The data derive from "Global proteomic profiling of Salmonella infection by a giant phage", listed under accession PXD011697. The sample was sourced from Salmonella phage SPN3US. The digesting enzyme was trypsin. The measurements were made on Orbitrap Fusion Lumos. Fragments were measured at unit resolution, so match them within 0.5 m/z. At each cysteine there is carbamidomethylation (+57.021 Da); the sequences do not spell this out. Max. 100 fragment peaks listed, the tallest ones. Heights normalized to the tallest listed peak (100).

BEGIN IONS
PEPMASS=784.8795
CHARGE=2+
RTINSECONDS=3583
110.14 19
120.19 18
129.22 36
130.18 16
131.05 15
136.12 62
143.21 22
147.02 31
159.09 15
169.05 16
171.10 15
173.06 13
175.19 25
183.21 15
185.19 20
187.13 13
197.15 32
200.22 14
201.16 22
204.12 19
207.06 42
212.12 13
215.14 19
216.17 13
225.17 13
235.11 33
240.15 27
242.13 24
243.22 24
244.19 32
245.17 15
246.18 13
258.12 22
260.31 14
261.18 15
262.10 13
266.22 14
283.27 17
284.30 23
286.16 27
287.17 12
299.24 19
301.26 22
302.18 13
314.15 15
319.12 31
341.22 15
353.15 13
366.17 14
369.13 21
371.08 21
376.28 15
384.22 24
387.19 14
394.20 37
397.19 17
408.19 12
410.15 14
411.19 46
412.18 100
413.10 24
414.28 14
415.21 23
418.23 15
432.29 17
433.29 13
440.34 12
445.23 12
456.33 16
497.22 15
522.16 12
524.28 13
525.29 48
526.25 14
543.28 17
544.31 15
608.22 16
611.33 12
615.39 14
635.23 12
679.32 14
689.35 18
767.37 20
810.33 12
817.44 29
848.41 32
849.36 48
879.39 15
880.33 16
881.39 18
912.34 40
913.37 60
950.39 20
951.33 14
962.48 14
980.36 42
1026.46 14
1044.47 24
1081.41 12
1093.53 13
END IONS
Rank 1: (+26.02)-LGSQIYAMAGM(+15.99)QTR
Certainty: very likely, 90%
Alternative assignments: n/a
Modifications: an acetaldehyde adduct on the N-terminus and oxidation on M11
Calculated mass: 1567.7487 Da
Precursor error: -2.7 ppm
Bonds covered: 9 of 13
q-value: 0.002
Measured neutral mass: 1567.744 Da
Order not fixed by the main ion series: L1-G2, G10-T13
Peak identities: 136.12: Y immonium, 169.05: a(2), 175.19: y(1), 197.15: b(2), 266.22: b(3)-H2O, 284.30: b(3), 384.22: a(4), 387.19: y(3)-NH3, 394.20: b(4)-H2O, 412.18: b(4), 413.10: b(4) 13C, 525.29: b(5), 526.25: b(5) 13C, 608.22: y(5), 679.32: y(6), 810.33: y(7), 881.39: y(8), 1026.46: y(9)-H2O, 1044.47: y(9)